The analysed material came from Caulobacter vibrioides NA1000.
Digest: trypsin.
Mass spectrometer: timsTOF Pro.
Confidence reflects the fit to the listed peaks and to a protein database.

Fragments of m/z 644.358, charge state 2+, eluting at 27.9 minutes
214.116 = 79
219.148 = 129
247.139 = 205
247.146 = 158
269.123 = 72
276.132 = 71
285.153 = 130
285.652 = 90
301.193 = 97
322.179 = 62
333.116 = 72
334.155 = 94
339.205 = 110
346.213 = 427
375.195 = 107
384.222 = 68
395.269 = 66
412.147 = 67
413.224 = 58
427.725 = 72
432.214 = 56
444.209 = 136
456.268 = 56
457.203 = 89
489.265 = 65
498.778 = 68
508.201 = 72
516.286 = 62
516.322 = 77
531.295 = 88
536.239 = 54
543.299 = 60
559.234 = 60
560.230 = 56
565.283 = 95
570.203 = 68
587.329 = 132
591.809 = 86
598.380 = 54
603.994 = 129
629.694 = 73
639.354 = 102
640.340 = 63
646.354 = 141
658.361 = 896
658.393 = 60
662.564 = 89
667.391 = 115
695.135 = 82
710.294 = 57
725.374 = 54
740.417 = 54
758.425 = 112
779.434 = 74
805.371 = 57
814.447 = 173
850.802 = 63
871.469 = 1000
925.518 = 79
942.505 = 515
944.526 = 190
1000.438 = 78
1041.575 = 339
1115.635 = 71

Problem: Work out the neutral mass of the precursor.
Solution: 1286.701 Da [(m/z − 1.00728) × 2].

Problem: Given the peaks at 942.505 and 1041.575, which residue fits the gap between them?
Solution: Subtraction gives 99.070, which matches the residue mass of valine (V) (99.068).

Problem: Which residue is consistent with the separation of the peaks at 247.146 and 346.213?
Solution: Spacing 99.067 -> valine (V), residue mass 99.068.

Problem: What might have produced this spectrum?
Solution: FVVAGGVAANGAVR, probability 0.99

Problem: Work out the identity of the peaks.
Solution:
mz,ion
516.286,y5+
587.329,y6+
658.361,y7+
814.447,y9+
871.469,y10+
942.505,y11+
1041.575,y12+
247.146,b2+
346.213,b3+
531.295,b6+
740.417,y8-NH3+
427.725,y10-NH3++
456.268,b5-H2O+
219.148,a2+
214.116,internal-GGV
285.153,internal-VAGG

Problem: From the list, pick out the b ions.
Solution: b2, b3 and b6.

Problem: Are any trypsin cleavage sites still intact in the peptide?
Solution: Missed cleavages: none.

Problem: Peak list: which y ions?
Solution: y5, y6, y7, y9, y10, y11 and y12.